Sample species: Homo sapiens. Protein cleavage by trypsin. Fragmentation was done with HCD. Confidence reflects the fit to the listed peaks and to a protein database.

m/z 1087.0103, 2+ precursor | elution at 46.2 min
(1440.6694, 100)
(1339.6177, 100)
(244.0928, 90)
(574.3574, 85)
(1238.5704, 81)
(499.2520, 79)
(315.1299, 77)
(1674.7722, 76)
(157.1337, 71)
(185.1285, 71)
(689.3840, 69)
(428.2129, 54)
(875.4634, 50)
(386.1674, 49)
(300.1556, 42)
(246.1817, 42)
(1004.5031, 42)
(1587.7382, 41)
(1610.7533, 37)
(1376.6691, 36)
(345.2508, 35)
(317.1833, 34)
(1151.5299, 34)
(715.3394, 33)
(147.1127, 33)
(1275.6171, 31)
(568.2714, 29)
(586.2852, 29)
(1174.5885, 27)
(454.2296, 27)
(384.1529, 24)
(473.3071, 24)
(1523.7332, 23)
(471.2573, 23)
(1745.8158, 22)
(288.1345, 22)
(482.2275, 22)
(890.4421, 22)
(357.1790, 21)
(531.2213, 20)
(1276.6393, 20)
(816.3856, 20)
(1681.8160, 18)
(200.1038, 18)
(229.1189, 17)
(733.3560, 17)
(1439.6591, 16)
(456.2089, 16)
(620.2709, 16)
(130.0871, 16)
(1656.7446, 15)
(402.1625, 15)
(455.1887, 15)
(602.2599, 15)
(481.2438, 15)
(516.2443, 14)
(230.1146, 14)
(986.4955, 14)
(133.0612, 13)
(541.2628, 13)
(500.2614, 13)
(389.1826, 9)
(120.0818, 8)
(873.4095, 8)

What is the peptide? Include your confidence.
AIDQASFTTSM[Oxidation]EWDTQVVK, probability 0.99

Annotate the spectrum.
1440.67 y12; 1339.62 y11; 244.09 int. DQ; 574.36 y5; 1238.57 y10; 499.25 b5; 315.13 int. DQA; 1674.77 y14; 157.13 a2; 185.13 b2; 689.38 y6; 428.21 b4; 875.46 y7; 300.16 b3; 246.18 y2; 1004.50 y8; 1587.74 y13; 1376.67 y12-CH4SO; 345.25 y3; 1151.53 y9; 715.34 b7-H2O; 147.11 y1; 1275.62 y11-CH4SO; 568.27 b6-H2O; 586.29 b6; 473.31 y4; 1523.73 y13-CH4SO; 471.26 a5; 1745.82 y15; 482.23 b5-NH3; 357.18 int. IDQ; 531.22 int. WDTQ; 816.39 b8-H2O; 1681.82 y15-CH4SO; 200.10 int. QA; 229.12 int. ID; 733.36 b7; 130.09 y1-NH3; 1656.74 y14-H2O; 402.16 int. DQAS; 481.24 b5-H2O; 230.11 int. TQ; 986.50 y8-H2O; 120.08 Imm-F; 873.41 y15 2+